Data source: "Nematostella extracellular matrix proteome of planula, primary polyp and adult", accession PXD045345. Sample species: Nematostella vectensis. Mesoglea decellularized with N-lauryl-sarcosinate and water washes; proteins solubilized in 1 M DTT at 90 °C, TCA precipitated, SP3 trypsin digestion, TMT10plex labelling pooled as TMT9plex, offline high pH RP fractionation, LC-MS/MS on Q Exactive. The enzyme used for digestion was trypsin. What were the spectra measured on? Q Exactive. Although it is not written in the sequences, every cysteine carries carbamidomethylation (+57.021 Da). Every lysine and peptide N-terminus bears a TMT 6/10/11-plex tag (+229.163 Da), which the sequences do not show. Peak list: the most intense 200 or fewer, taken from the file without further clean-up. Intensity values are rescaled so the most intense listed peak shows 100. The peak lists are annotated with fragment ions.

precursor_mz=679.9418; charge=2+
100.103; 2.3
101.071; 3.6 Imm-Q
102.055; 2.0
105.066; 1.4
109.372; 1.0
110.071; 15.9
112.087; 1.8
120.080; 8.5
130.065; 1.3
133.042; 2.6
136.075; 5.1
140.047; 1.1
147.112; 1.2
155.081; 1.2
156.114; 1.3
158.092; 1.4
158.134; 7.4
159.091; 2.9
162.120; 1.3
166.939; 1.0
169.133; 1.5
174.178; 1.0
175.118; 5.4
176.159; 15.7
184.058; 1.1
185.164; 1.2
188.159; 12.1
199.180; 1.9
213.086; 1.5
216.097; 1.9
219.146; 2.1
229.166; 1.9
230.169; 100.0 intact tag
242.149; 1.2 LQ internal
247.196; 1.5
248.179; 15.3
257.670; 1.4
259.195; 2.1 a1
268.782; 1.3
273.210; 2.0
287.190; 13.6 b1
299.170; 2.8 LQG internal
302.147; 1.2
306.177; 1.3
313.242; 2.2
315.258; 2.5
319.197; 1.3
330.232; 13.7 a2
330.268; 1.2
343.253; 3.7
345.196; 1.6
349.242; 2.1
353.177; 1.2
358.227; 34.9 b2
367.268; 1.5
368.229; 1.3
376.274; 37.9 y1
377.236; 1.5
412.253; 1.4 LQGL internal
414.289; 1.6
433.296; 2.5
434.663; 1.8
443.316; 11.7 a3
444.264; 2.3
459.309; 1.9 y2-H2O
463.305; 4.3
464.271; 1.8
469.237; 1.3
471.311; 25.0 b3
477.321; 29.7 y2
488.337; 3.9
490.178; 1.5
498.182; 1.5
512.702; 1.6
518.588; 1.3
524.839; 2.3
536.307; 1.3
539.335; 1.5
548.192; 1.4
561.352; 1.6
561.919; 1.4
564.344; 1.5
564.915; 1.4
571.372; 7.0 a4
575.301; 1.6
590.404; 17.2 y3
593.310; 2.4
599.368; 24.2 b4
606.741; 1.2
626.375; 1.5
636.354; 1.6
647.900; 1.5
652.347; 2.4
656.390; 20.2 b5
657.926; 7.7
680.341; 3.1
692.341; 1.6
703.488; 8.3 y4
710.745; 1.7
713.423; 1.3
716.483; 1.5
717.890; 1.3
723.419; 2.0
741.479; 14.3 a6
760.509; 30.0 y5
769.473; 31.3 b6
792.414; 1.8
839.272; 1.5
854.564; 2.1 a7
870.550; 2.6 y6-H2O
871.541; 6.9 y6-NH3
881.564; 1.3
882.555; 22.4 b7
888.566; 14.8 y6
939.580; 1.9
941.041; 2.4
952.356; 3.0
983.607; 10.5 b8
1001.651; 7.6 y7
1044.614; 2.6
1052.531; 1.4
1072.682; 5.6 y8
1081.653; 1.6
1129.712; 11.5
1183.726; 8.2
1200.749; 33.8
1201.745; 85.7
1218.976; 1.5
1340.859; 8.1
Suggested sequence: GALQGLITK
Confidence in the match: high, 99%
Formula: C56[13C]8H113N13[15N]2O16
Calculated monoisotopic mass: 1357.8699 Da
Mass error: -0.6 ppm
Bond coverage: 8 of 8
Precursor neutral mass: 1357.869 Da
Order taken from the database: none